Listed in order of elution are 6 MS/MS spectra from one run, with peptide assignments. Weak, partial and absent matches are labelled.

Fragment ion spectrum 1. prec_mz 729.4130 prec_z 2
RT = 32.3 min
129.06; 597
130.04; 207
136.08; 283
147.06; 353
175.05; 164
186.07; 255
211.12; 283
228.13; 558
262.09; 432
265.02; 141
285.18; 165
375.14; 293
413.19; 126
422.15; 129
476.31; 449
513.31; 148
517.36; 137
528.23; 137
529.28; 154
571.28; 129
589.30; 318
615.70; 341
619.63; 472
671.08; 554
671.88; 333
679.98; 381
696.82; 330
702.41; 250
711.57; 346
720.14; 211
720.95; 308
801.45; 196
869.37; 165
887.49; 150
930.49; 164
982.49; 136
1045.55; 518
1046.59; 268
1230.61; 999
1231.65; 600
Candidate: VQGKDEVILTLN(deam)K
Confidence in the match: 99%
Not ruled out: none close
Elemental formula: C64H112N16O22
Residues whose order the peaks leave open: none
Peak annotations: y11 1230.61 | y11 iso1 1231.65 | y1-H2O 129.06 | b2 228.13 | y9 1045.55 | y4 476.31 | y2 262.09 | y12^2 679.98 | y1 147.06 | y11^2 615.70 | y5 589.30 | y3 375.14 | b2-NH3 211.12 | y9 iso1 1046.59 | y6 702.41 | prec-H2O^2 720.14 | y7 801.45 | b8 869.37 | b3 285.18 | y8 930.49 | b5 528.23 | b9 982.49 | y5-H2O 571.28 | b4 413.19

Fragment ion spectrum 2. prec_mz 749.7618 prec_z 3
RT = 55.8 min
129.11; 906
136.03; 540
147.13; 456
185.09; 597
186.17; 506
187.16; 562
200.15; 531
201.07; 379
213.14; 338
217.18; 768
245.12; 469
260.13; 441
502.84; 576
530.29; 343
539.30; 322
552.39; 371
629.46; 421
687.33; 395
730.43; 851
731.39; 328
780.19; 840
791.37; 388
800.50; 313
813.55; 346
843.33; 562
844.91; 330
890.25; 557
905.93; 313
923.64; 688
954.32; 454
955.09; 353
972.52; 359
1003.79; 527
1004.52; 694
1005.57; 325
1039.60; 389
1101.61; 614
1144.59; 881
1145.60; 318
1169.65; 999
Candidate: VKHPSEIVNVGDEITVK(carb)VLK
Confidence in the match: 90%
Not ruled out: none close
Elemental formula: C100H171N27O31
Residues whose order the peaks leave open: V1-I7, V8-N9, G11-D12, E13-I14, K17-V18
Peak annotations: y10 1144.59 | y6 730.43 | b9 1004.52 | b9^2 502.84 | a2 200.15 | y1 147.13 | y2 260.13 | y5 629.46 | b7 791.37 | b10^2 552.39 | y8 972.52 | y4 530.29 | y6 iso1 731.39 | b9 iso1 1005.57 | y10 iso1 1145.60

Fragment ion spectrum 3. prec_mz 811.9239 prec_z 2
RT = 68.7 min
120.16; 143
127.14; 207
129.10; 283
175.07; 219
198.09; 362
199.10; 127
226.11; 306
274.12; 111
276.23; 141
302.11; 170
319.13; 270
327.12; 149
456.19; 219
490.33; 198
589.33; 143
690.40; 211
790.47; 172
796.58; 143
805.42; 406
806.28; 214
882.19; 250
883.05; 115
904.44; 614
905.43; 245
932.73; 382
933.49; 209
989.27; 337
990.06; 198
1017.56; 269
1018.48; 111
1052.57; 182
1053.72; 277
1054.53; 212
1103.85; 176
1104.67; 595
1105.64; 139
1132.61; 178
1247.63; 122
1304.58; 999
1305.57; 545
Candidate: FK(carb)GDDIVDTVTLTR
Confidence in the match: 85%
Not ruled out: (carb)-FKGDDIVDTVTLTR [5%]
Elemental formula: C70H115N19O25
Residues whose order the peaks leave open: F1-K2, T11-L12
Peak annotations for the first candidate: y12 1304.58 | y8 904.44 | y12 iso1 1305.57 | y7 805.42 | b2 319.13 | y9 1017.56 | y8 iso1 905.43 | y1 175.07 | y7 iso1 806.28 | y6 690.40 | y4 490.33 | y10 1132.61 | b2-NH3 302.11 | y5 589.33 | y2 276.23 | y11 1247.63 | y9 iso1 1018.48

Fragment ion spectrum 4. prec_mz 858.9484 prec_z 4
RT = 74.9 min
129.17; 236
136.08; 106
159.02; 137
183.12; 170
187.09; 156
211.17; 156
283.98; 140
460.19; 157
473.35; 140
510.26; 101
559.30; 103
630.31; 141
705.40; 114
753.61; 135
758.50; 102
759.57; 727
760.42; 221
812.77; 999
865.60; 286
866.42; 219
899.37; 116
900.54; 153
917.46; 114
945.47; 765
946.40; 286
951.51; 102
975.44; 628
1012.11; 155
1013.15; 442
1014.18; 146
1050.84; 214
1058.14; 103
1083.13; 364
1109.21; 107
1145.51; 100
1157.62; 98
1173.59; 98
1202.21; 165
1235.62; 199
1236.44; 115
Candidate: GEPLLAQQHIEGHYQVDPSLFKPNADFLLR
Confidence in the match: 90%
Not ruled out: none close
Elemental formula: C157H238N42O45
Residues whose order the peaks leave open: G1-E2, Q7-I10, G12-H13, Y14-D17, P18-K22, P23-R30
Peak annotations: y8 945.47 | y13^2 759.57 | y25^3 975.44 | y26^3 1013.15 | y28^3 1083.13 | y8 iso1 946.40 | b19^2 or y27^3 1050.84 | b22-H2O^2 1235.62 | b2 187.09 | y17^2 1012.11 | b3 283.98 | y8^2 473.35 | a2 159.02 | y19^2 1109.21 | imm Y 136.08 | y24^3 951.51 | b5 510.26 | y20^2 1173.59

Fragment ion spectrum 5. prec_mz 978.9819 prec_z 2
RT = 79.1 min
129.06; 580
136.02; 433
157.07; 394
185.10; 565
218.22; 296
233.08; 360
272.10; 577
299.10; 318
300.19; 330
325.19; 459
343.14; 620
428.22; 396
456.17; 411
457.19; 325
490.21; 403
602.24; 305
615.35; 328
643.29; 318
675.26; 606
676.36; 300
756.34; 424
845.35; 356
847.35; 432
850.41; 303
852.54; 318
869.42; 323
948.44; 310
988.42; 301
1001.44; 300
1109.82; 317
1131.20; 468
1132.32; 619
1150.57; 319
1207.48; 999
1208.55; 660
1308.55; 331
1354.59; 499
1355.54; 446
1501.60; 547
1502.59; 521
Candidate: AITGIFFGSDTGN(deam)TENIAK
Confidence in the match: 70%
Not ruled out: AITGIFFGSDTGNTEN(deam)IAK [25%]
Peak annotations for the first candidate: y12 1207.48 | y12 iso1 1208.55 | b4 343.14 | y6 675.26 | y1-H2O 129.06 | b2 185.10 | y14 1501.60 | y14 iso1 1502.59 | y13 1354.59 | b4-H2O 325.19 | y13 iso1 1355.54 | y8 847.35 | b5 456.17 | a5 or y4-NH3 428.22 | a2 157.07 | y11 1150.57 | y9 948.44 | y6 iso1 676.36 | y2 218.22

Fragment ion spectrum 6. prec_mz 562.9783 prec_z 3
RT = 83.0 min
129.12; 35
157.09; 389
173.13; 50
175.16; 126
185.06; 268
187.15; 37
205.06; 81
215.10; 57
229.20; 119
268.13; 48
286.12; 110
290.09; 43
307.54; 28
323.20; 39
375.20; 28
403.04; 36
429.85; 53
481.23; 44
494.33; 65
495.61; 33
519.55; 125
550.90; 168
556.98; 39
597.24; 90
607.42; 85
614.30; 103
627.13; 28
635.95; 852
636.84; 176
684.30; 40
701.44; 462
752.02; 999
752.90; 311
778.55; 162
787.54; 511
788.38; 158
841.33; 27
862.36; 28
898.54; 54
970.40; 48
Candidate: LATMGLIEMIPWRGV
Confidence in the match: 90%
Not ruled out: none close
Elemental formula: C77H127N19O19S2
Residues whose order the peaks leave open: M9-I10, P11-R13, G14-V15
Peak annotations: y13^2 752.02 | y11^2 635.95 | y14^2 787.54 | y12^2 701.44 | a2 or y2-H2O 157.09 | b2 185.06 | y9^2 550.90 | y14-H2O^2 778.55 | y2 175.16 | b3 286.12 | y5 614.30 | y5-NH3 597.24 | y10^2 607.42 | y8^2 494.33 | y7^2 429.85 | y8-NH3 970.40 | b3-H2O 268.13 | prec-H2O^3 556.98 | y5^2 307.54

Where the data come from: The protease here was trypsin. Fragmentation: HCD; instrument: Orbitrap Fusion. Fragment tolerance: 0.5 m/z.